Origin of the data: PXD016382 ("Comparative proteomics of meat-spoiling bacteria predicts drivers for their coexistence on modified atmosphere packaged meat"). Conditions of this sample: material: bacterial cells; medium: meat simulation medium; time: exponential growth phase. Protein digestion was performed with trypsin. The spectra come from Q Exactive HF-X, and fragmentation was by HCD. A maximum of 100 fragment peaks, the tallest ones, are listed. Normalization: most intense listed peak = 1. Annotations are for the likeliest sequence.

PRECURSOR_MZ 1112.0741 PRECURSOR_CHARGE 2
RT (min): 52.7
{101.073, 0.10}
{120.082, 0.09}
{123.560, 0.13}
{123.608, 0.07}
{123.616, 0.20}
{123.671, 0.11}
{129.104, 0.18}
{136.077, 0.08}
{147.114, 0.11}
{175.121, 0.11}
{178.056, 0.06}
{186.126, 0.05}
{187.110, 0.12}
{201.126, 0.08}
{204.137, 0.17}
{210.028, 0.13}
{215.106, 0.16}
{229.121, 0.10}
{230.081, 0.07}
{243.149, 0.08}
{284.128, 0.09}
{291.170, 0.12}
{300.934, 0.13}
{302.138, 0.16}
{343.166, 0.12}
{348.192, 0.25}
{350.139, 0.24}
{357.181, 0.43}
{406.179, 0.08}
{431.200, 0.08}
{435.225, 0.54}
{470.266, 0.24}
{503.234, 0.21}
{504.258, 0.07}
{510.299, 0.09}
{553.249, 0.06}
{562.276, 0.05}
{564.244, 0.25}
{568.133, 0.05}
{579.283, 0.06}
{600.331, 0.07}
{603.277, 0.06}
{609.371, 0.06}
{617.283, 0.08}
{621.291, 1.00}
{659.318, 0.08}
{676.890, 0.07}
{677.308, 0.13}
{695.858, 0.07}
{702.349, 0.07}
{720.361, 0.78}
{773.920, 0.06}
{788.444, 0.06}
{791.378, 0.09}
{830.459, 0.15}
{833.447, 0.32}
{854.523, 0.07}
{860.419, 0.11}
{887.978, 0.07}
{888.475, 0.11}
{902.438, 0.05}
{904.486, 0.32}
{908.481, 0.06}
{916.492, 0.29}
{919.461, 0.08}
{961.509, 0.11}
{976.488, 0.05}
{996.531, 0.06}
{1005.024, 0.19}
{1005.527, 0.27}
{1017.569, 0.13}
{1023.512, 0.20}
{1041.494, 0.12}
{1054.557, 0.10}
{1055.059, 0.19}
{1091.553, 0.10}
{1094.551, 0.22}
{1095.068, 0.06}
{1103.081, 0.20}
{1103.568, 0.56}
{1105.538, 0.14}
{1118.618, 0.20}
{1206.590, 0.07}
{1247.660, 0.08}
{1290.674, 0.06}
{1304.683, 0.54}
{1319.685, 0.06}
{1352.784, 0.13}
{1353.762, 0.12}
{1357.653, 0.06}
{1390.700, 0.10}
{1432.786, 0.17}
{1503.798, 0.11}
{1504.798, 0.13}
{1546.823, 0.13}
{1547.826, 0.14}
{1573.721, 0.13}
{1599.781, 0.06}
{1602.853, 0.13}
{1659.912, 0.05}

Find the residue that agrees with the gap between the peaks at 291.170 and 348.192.
Here the gap is 57.022, a match for glycine (G) with its residue mass of 57.021.

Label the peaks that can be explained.
- imm F, 120.082
- y1-H2O, 129.104
- y1, 147.114
- y2-H2O, 186.126
- a2, 187.110
- internal DL-CO, 201.126
- y2, 204.137
- b2, 215.106
- internal DL, 229.121
- internal NK, 243.149
- b3-H2O, 284.128
- y3, 291.170
- b3, 302.138
- internal DLN, 343.166
- y4, 348.192
- internal SFD, 350.139
- b4-H2O, 431.200
- y5, 435.225
- y7-H2O, 603.277
- y7, 621.291
- b6-H2O, 659.318
- b13++, 695.858
- y8-H2O, 702.349
- y8, 720.361
- y16++, 773.920
- y17++, 830.459
- y9, 833.447
- y18++, 887.978
- y18++ 13C, 888.475
- b8-NH3, 902.438
- y10, 904.486
- b8, 919.461
- y19++, 961.509
- b9, 976.488
- y20++, 1005.024
- y20++ 13C, 1005.527
- y11, 1017.569
- y21++, 1054.557
- y21++ 13C, 1055.059
- prec-NH3++, 1103.568
- b10, 1105.538
- y12, 1118.618
- y13, 1247.660
- y14, 1304.683
- b13, 1390.700
- y15, 1432.786
- b14, 1503.798
- b14 13C, 1504.798
- y16, 1546.823
- y16 13C, 1547.826
- b15, 1602.853
- y17, 1659.912

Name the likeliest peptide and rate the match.
  DVSFDLNKGETLAIVGESGSGK, firm, 99%

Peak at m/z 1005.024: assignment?
The ion y20++ accounts for m/z 1005.024: the last 20 residues (SFDLNKGETLAIVGESGSGK), charge 2+.

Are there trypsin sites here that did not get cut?
The enzyme failed to cut after K8, giving a count of 1.

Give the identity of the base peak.
m/z 621.291 is assigned as y7, that is, the last 7 residues (GESGSGK), charge 1+.

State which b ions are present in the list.
b2, b3, b8, b9, b10, b13, b14 and b15.